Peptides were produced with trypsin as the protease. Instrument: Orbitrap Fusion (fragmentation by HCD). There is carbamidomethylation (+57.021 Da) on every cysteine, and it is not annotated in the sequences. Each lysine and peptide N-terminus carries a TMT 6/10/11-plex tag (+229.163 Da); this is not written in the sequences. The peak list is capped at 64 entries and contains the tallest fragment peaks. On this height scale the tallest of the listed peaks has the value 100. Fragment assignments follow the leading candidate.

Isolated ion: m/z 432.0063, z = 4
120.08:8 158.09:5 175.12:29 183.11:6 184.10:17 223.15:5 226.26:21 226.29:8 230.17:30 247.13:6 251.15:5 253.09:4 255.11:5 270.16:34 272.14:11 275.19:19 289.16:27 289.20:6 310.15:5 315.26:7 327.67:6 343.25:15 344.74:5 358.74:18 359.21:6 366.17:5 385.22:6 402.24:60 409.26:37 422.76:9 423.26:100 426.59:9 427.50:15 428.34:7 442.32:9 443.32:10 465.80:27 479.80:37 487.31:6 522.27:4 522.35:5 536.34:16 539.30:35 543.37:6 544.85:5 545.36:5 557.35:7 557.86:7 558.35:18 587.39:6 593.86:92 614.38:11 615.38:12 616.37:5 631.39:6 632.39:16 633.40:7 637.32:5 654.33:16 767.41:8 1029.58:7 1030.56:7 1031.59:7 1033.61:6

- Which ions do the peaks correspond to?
  y(1)-NH3 = 158.09, y(1) = 175.12, int HL-CO = 223.15, whole tag = 230.17, int HL = 251.15, int DH = 253.09, y(4)²⁺ = 270.16, y(2)-NH3 = 272.14, y(2) = 289.16, y(5)²⁺ = 327.67, b(2)²⁺ = 358.74, b(1) = 359.21, int LDH = 366.17, y(3)-NH3 = 385.22, y(3) = 402.24, b(3)²⁺ = 423.26, parent-H2O⁴⁺ = 427.50, b(4)²⁺ = 479.80, b(5)²⁺ = 536.34, y(4) = 539.30, b(6)²⁺ = 593.86, y(5) = 654.33, y(6) = 767.41

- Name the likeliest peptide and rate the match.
  1) EKEILDHLNR (0.99)

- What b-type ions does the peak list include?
  b1, b2, b3, b4, b5 and b6.

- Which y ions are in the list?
  y1, y2, y3, y4, y5 and y6.

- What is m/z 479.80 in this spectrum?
  m/z 479.80 is labelled b(4)²⁺, which refers to the first 4 residues (EKEI), charge 2+.

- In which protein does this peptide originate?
  Pleckstrin homology-like domain family B member 2 (PHLDB2, Q86SQ0), residues 643 to 652.